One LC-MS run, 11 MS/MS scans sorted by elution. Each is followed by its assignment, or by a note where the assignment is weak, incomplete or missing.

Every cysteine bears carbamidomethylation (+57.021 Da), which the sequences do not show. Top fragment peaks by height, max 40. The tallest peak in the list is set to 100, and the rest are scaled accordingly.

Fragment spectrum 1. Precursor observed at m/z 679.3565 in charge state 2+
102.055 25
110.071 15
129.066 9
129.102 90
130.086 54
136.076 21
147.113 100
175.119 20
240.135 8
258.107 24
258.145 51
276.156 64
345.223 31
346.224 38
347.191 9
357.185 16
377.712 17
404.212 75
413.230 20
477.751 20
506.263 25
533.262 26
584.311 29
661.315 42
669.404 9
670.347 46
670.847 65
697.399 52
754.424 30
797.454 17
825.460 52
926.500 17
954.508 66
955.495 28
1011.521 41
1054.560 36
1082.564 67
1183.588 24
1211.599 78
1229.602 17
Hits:
* RAENIIGAEGAEK | 50%
* RAENILGAEGAEK | 50%
The sequence fits with Ile and with Leu.
Assigned peaks for the leading candidate: 147.113 y1 | 129.102 y1-H2O | 1211.599 b12 | 404.212 y4 | 1082.564 b11 | 954.508 b9 | 670.847 precursor-NH3^2 | 276.156 y2 | 130.086 y1-NH3 | 697.399 b6 | 825.460 b8 | 258.145 y2-H2O | 670.347 precursor-H2O^2 | 661.315 y7 | 1011.521 b10 | 1054.560 a11 | 754.424 b7 | 584.311 b5 | 533.262 y5 | 102.055 Imm-E | 506.263 b10^2 | 1183.588 y12-H2O | 258.107 int. GAE | 477.751 b9^2 | 413.230 b8^2 | 926.500 a9 | 377.712 b7^2 | 357.185 b3 | 129.066 int. GA | 347.191 y3 | 669.404 a6

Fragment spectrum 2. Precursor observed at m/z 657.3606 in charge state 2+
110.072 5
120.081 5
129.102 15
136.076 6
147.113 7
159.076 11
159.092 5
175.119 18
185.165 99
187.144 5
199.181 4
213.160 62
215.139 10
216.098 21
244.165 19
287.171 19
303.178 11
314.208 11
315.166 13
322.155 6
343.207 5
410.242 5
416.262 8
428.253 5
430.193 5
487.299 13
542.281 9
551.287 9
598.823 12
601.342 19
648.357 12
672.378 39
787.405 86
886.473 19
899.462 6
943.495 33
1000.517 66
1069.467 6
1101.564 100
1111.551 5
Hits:
* VLTGGVDANALQR | 99%
Precursor error: -2.5 ppm
Intensity explained: 85%
Assigned peaks: 1101.564 y11 | 185.165 a2 | 787.405 y7 | 1000.517 y10 | 213.160 b2 | 672.378 y6 | 943.495 y9 | 216.098 int. TGG | 601.342 y5 | 886.473 y8 | 175.119 y1 | 315.166 int. TGGV | 487.299 y4 | 648.357 precursor-H2O^2 | 598.823 y12-H2O^2 | 314.208 b3 | 159.076 int. TG | 303.178 y2 | 215.139 int. LT | 542.281 y11-H2O^2 | 551.287 y11^2 | 416.262 y3 | 410.242 b5-H2O | 187.144 int. LT-CO | 428.253 b5

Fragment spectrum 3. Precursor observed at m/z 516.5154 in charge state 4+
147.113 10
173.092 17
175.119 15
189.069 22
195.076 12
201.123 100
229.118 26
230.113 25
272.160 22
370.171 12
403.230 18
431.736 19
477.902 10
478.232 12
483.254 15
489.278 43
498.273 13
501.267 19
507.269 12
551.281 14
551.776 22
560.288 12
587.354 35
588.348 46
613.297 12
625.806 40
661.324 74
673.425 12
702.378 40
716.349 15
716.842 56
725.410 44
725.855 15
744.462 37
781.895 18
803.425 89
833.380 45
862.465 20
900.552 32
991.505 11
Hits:
* TQSALLQAMQEHHVS[Formyl]VAGK | 35%
* another sequence or form | 65%
Assigned peaks: 661.324 y12^2 | 716.842 y13-NH3^2 | 588.348 y6 | 725.410 y7 | 489.278 y5 | 625.806 y11^2 | 230.113 b2 | 551.776 y10-NH3^2 | 272.160 int. SAL | 862.465 y8 | 501.267 b5 | 431.736 y8^2 | 781.895 y14^2 | 716.349 y13-H2O^2 | 483.254 b5-H2O | 551.281 y10-H2O^2 | 560.288 y10^2 | 370.171 b4-H2O | 991.505 y9 | 147.113 y1

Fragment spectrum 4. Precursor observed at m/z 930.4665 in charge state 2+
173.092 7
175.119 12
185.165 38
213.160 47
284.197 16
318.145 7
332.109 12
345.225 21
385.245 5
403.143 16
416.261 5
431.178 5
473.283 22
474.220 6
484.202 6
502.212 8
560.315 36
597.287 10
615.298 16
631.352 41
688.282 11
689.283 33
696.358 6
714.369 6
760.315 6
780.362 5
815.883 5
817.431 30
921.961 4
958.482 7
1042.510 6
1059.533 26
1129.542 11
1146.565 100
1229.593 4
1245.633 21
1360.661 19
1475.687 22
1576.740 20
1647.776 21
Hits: unknown

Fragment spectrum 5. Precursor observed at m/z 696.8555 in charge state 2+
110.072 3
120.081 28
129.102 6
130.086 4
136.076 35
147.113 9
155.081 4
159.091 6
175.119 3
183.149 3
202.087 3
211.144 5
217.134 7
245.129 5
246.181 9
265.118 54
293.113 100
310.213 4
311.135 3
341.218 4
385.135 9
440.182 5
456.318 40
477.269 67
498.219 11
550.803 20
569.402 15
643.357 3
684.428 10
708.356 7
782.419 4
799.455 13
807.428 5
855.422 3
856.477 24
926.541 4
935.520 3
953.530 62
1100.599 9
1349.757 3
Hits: unidentified

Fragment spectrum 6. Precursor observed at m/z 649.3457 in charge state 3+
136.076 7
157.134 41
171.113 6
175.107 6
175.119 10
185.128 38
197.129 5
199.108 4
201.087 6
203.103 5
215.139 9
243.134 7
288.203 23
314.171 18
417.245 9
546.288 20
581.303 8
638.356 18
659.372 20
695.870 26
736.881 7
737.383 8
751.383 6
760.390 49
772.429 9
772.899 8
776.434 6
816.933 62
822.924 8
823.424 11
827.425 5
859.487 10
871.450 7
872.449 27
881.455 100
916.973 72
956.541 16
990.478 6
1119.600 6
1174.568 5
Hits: no peptide assigned

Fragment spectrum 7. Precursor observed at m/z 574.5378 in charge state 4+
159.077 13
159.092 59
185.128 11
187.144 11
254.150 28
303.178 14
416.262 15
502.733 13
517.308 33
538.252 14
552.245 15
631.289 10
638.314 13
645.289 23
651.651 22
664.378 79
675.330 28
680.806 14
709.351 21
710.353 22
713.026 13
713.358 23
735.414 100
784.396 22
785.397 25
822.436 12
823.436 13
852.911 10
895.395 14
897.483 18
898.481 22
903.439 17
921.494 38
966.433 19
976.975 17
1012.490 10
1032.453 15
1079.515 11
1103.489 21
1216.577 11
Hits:
* GTLAFTYRPDDHWAFTVAGR[Methyl] | 55%
* another sequence or form | 45%
Assigned peaks: 735.414 y7 | 664.378 y6 | 159.092 Imm-W | 921.494 y8 | 517.308 y5 | 254.150 b3-H2O | 675.330 y17^3 | 713.358 y18^3 iso1 | 651.651 y16^3 | 903.439 y15^2 | 976.975 y16^2 | 416.262 y4 | 159.077 b2 | 713.026 y18^3 | 185.128 int. LA | 1012.490 y17^2 | 852.911 y14^2

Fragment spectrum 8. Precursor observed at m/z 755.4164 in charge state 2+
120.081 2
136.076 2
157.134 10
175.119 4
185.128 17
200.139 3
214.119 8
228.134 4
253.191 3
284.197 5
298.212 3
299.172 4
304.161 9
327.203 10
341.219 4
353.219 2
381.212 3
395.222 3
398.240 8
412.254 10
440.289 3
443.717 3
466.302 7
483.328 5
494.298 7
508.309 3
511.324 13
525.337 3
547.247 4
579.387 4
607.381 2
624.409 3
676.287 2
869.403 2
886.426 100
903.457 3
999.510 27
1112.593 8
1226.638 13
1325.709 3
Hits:
* ALVNLLPLEQN[Deamidated]ER | 70%
* ALVNLLPLEQ[Deamidated]NER | 30%
Positional isomers that this scan does not fully resolve.
Assigned peaks for the leading candidate: 886.426 y7 | 999.510 y8 | 185.128 b2 | 1226.638 y10 | 511.324 b5 | 327.203 int. LVN | 157.134 a2 | 304.161 y2 | 214.119 int. VN | 398.240 b4 | 1112.593 y9 | 494.298 b5-NH3 | 483.328 a5 | 284.197 b3 | 341.219 int. NLL | 228.134 int. NL | 175.119 y1 | 547.247 y4 | 443.717 y7^2 | 624.409 b6 | 440.289 int. LVNL | 1325.709 y11 | 381.212 b4-NH3 | 200.139 int. NL-CO | 607.381 b6-NH3 | 869.403 y7-NH3 | 676.287 y5

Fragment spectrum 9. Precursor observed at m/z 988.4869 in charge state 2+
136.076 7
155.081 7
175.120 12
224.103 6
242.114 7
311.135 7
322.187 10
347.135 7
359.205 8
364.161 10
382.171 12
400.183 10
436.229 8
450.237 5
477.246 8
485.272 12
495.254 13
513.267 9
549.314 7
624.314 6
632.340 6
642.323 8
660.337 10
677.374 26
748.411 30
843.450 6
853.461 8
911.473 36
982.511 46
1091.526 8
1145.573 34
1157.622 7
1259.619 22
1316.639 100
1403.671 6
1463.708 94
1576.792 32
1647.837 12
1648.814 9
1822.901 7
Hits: unidentified

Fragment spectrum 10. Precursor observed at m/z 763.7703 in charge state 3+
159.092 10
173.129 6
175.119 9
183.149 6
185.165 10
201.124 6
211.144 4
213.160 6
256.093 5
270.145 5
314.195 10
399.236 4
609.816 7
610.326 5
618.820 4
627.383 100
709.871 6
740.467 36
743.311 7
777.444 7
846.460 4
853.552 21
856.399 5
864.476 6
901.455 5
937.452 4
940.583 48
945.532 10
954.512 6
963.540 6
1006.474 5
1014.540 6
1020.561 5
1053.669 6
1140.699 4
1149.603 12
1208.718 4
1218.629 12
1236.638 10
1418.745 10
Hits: unassigned

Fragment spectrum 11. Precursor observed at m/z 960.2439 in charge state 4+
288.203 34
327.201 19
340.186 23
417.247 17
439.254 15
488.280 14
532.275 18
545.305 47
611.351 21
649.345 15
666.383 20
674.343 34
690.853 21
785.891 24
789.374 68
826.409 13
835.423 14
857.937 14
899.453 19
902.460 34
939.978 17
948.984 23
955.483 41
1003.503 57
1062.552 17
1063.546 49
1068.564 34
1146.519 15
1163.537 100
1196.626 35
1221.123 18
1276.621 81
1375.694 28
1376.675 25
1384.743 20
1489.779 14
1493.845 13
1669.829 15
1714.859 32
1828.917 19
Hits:
* KTGPGAVTAGDIQVTGDVQVLN[Deamidated]PELVICTLDEGAEIR with an M+1 precursor | 60%
* KTGPGAVTAGDIQVTGDVQ[Deamidated]VLNPELVICTLDEGAEIR with an M+1 precursor | 30%
* another sequence or form | 10%
Assigned peaks for the leading candidate: 1163.537 y10 | 1276.621 y11 | 789.374 y7 | 1003.503 y9 | 545.305 y5 | 955.483 b11 | 1196.626 b13 | 902.460 y8 | 1068.564 b12 | 288.203 y2 | 674.343 y6 | 1714.859 y15 | 1375.694 y12 | 1376.675 y25-NH3^2 | 340.186 int. PEL | 611.351 b7 | 327.201 int. VQV | 1221.123 y22^2 | 417.247 y3 | 1146.519 y10-NH3 | 439.254 int. PELV | 857.937 y15^2 | 488.280 y4

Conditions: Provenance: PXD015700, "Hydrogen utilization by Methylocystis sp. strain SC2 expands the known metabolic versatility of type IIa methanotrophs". Sample from Methylocystis hydrogenophila. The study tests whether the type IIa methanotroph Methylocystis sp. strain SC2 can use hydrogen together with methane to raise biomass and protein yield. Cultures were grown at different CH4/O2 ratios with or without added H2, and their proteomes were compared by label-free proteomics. Sample details: strain: SC2; material: cells. Cleavage enzyme: trypsin. For these measurements the instrument was Q Exactive.